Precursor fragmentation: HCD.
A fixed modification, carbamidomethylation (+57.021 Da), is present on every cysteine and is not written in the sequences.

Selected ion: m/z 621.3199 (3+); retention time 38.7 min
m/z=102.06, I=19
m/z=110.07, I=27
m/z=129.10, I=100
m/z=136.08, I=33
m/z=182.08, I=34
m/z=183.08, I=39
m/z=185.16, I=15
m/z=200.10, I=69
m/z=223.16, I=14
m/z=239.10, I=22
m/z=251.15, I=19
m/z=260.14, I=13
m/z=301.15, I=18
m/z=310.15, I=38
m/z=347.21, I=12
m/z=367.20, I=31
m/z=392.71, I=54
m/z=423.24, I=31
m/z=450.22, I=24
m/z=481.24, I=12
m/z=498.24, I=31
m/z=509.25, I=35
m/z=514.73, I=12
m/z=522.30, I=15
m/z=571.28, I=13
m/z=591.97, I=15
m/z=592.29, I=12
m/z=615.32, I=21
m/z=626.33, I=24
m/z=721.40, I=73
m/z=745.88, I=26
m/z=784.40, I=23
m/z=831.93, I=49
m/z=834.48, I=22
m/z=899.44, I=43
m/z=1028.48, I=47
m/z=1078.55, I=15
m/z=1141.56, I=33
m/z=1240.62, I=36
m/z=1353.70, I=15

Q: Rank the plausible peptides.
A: AQTAHIVLEDGTKMKGY
Certainty: 0.99

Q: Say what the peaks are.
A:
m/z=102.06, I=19 [E immonium]
m/z=110.07, I=27 [H immonium]
m/z=129.10, I=100 [none]
m/z=136.08, I=33 [Y immonium]
m/z=182.08, I=34 [y1]
m/z=183.08, I=39 [b2-NH3]
m/z=185.16, I=15 [none]
m/z=200.10, I=69 [b2]
m/z=223.16, I=14 [int. HI-CO]
m/z=239.10, I=22 [y2]
m/z=251.15, I=19 [int. HI]
m/z=260.14, I=13 [int. KM]
m/z=301.15, I=18 [b3]
m/z=310.15, I=38 [int. TAH]
m/z=347.21, I=12 [none]
m/z=367.20, I=31 [y3]
m/z=392.71, I=54 [y7^2]
m/z=423.24, I=31 [int. TAHI]
m/z=450.22, I=24 [y8^2]
m/z=481.24, I=12 [none]
m/z=498.24, I=31 [y4]
m/z=509.25, I=35 [b5]
m/z=514.73, I=12 [y9^2]
m/z=522.30, I=15 [none]
m/z=571.28, I=13 [y10^2]
m/z=591.97, I=15 [none]
m/z=592.29, I=12 [none]
m/z=615.32, I=21 [prec-H2O^3]
m/z=626.33, I=24 [y5]
m/z=721.40, I=73 [b7]
m/z=745.88, I=26 [y13^2]
m/z=784.40, I=23 [y7]
m/z=831.93, I=49 [y15^2]
m/z=834.48, I=22 [b8]
m/z=899.44, I=43 [y8]
m/z=1028.48, I=47 [y9]
m/z=1078.55, I=15 [b10]
m/z=1141.56, I=33 [y10]
m/z=1240.62, I=36 [y11]
m/z=1353.70, I=15 [y12]

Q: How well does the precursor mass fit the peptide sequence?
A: The calculated m/z is 621.3207, so the error is -1.3 ppm.